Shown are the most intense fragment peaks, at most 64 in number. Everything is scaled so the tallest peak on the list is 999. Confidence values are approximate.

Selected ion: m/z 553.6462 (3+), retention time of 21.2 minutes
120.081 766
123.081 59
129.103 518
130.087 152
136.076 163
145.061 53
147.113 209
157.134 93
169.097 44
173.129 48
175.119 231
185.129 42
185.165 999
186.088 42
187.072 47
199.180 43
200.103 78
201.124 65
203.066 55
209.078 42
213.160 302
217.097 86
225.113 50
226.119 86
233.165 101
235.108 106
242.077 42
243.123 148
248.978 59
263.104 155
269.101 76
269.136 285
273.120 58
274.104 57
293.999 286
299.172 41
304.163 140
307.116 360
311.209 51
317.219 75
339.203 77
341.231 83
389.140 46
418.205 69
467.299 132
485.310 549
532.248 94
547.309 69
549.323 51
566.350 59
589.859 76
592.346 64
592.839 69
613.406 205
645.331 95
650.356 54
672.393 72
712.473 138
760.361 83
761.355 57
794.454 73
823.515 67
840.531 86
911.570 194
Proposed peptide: VLFDSGQ(deam)AQVKPAGLK (confidence 85%); alternatively VLFDSGQAQVKPAGLK isolated at M+1 (confidence 10%)
Formula: C75H123N19O23
Calculated mass: 1657.9039 Da
Precursor error: +7.7 ppm
Explained intensity: 58%
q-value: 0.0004
Organism: Nitrospira moscoviensis
Measured neutral mass: 1657.917 Da
Residues the ladder does not order: V1-L2, G6-Q7, P12-A13, G14-L15
Ion assignments for the first candidate:
120.081 766 imm(F)
123.081 59 ?
129.103 518 y1-18
130.087 152 y1-17
136.076 163 ?
145.061 53 SG internal
147.113 209 y1
157.134 93 ?
169.097 44 PA internal
173.129 48 ?
175.119 231 ?
185.129 42 ?
185.165 999 a2
186.088 42 ?
187.072 47 GQ(deam) internal
199.180 43 ?
200.103 78 AQ internal
201.124 65 ?
203.066 55 DS internal
209.078 42 ?
213.160 302 b2
217.097 86 ?
225.113 50 ?
226.119 86 PAG internal
233.165 101 ?
235.108 106 FD-28 internal
242.077 42 ?
243.123 148 ?
248.978 59 ?
263.104 155 FD internal
269.101 76 ?
269.136 285 ?
273.120 58 ?
274.104 57 SGQ(deam) internal
293.999 286 ?
299.172 41 AQV internal
304.163 140 ?
307.116 360 ?
311.209 51 ?
317.219 75 y3
339.203 77 PAGL internal
341.231 83 ?
389.140 46 ?
418.205 69 ?
467.299 132 ?
485.310 549 y5
532.248 94 ?
547.309 69 ?
549.323 51 y11(2+)
566.350 59 ?
589.859 76 ?
592.346 64 ?
592.839 69 y12(2+)
613.406 205 y6
645.331 95 ?
650.356 54 y13(2+)
672.393 72 ?
712.473 138 y7
760.361 83 ?
761.355 57 ?
794.454 73 ?
823.515 67 ?
840.531 86 y8
911.570 194 y9

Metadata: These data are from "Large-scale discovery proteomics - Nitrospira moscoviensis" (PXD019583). Material from Nitrospira moscoviensis was analysed. Conditions of this sample: strain: M-1; genome: NZ_CP011801.1; material: cells; medium: NOB mineral salts medium with nitrite; setting: membrane bioreactor, steady state; extract: membrane protein fraction (DDM solubilised). The enzyme used for digestion was trypsin. Note that the instrument was Q Exactive.